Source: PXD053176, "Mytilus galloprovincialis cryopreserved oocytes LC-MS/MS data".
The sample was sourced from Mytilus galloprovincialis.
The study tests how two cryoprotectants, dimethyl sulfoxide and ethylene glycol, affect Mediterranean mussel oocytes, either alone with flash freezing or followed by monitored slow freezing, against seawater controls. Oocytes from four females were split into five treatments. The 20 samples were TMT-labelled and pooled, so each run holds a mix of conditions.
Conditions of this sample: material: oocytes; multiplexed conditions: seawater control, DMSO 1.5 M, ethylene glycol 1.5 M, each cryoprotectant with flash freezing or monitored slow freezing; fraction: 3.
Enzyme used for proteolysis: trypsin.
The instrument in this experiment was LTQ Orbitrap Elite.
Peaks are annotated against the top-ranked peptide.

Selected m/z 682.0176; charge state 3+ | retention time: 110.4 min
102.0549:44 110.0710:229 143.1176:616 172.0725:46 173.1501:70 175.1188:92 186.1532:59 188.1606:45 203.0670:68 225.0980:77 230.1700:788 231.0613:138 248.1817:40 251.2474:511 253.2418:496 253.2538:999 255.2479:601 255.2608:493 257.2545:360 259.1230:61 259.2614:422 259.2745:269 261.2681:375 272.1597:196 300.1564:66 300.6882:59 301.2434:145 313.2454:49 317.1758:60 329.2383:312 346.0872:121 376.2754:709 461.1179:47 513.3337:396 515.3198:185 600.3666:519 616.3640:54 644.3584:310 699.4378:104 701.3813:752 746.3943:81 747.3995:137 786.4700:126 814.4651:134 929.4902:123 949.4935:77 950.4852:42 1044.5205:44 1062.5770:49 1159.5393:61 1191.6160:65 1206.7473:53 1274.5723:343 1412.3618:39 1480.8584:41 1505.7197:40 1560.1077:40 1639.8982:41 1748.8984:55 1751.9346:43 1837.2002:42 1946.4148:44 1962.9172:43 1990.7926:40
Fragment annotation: 376.2754 y1, 513.3337 y2, 600.3666 y3, 300.6882 y3 2+, 699.4378 y4, 329.2383 b1, 515.3198 b2, 644.3584 b3, 701.3813 b4, 814.4651 b5, 929.4902 b6, 1044.5205 b7, 1159.5393 b8, 1274.5723 b9, 301.2434 a1, 616.3640 a3, 786.4700 a5, 300.1564 int. EGI, 346.0872 int. DDD, 461.1179 int. DDDD, 102.0549 imm E, 110.0710 imm H, 230.1700 cleaved tag
ID: [TMT6plex]-VWEGIDDDDAVSHK[TMT6plex] (firm)
Calculated mass: 2043.0315 Da | Explained intensity: 44% | Bonds covered: 13 of 13 | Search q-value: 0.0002 | Source protein: Chromosome transmission fidelity protein 4 (MGAL_10B057352, A0A8B6GNN1) | Location: 38-51 | Residues whose order the peaks leave open: none